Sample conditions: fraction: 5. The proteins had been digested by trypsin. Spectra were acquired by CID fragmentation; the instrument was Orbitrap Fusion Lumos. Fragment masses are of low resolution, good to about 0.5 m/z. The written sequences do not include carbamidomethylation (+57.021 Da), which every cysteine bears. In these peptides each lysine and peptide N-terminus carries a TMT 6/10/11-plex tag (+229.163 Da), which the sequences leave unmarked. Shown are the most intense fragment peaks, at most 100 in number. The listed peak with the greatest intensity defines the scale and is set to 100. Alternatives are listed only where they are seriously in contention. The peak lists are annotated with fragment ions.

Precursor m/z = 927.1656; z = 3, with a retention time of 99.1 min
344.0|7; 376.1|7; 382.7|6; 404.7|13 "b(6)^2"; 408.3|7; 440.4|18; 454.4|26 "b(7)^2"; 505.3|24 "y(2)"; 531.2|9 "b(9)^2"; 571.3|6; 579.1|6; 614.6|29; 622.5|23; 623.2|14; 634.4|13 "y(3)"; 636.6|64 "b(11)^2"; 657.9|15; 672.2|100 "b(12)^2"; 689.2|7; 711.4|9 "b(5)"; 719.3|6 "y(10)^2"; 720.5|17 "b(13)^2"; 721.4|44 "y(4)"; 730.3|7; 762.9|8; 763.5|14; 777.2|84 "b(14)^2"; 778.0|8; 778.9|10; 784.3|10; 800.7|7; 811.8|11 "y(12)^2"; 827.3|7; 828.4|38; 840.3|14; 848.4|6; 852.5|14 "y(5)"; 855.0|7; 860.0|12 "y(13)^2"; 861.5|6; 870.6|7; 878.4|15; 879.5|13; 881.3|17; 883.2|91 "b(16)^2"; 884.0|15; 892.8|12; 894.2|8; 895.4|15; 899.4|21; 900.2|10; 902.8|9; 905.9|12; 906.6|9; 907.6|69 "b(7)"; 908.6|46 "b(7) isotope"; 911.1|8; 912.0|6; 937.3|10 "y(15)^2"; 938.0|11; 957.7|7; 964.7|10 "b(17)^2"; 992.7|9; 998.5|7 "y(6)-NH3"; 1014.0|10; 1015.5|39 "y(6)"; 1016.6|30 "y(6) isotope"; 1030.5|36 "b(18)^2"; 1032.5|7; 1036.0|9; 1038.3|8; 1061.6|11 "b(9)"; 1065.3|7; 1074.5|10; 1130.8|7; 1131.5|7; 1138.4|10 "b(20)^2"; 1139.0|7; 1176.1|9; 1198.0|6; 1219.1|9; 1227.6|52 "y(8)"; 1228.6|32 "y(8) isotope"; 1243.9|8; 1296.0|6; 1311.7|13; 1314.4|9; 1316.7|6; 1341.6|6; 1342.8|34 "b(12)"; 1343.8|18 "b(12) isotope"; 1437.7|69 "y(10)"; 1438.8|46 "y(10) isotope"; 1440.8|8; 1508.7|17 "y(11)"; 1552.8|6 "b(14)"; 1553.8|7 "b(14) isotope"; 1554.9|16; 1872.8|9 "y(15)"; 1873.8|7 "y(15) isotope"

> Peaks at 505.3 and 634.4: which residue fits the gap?
gap=129.1; residue=glutamate (E); residue mass=129.0

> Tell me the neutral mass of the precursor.
Applying (m/z − 1.00728) × 3 yields 2778.475 Da.

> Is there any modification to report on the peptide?
No reportable modification.

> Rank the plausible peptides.
RGPGNPVPGPLAPLPDYMSEEK [99%]